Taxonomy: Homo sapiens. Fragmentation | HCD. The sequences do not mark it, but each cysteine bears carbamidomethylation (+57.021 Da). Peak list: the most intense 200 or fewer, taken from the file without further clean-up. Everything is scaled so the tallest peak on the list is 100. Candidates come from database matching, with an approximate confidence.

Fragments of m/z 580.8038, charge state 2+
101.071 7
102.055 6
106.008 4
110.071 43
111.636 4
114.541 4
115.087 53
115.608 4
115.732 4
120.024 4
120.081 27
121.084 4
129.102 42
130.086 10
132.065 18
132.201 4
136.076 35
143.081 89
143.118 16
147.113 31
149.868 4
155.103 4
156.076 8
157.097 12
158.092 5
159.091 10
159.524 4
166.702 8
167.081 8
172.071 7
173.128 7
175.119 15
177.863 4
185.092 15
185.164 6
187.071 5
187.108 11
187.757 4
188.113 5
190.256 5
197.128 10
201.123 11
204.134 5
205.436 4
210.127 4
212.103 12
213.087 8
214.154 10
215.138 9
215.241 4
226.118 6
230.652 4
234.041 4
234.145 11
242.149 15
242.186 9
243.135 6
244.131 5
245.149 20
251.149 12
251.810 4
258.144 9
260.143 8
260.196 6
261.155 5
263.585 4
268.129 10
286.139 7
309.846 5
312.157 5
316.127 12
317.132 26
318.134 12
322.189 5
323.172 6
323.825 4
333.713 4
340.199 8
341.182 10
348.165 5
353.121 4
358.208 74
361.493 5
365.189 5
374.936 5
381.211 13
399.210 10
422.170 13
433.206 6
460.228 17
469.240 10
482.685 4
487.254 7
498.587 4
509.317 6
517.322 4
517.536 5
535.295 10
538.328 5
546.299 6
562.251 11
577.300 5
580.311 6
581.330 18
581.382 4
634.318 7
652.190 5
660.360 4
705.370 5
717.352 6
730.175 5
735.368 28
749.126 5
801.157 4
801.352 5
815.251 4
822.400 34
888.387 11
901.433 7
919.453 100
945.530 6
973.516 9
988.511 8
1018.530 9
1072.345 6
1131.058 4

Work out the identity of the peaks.
y1 +K (147.113); y2 +N (261.155); y3 +P (358.208); y4 +E (487.254); y5 +F (634.318); y6 +T (735.368); y7 +S (822.400); y8 +P (919.453); y8^2 (460.228); y9 +V (1018.530); b1 +[Carbamyl]-V (143.081); b2 +V (242.149); y1-H2O (129.102); y1-NH3 (130.086); y2-NH3 (244.131); y3-H2O (340.199); y3-NH3 (341.182); y4-H2O (469.240); y6-H2O (717.352); y8-H2O (901.433); a1 (115.087); a2 (214.154); int. PS-CO (157.097); int. PS-H2O (167.081); int. PS (185.092); int. VP (197.128); int. PN (212.103); int. PST-H2O (268.129); int. PST (286.139); int. PSTF (433.206); int. PSTFE (562.251); imm. E (102.055); imm. F (120.081); imm. F 13C (121.084)

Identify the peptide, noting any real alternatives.
[Carbamyl]-VVPSTFEPNK
How sure: confident, 99%
Competing matches: none in contention

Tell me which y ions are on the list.
y1, y2, y3, y4, y5, y6, y7, y8 and y9.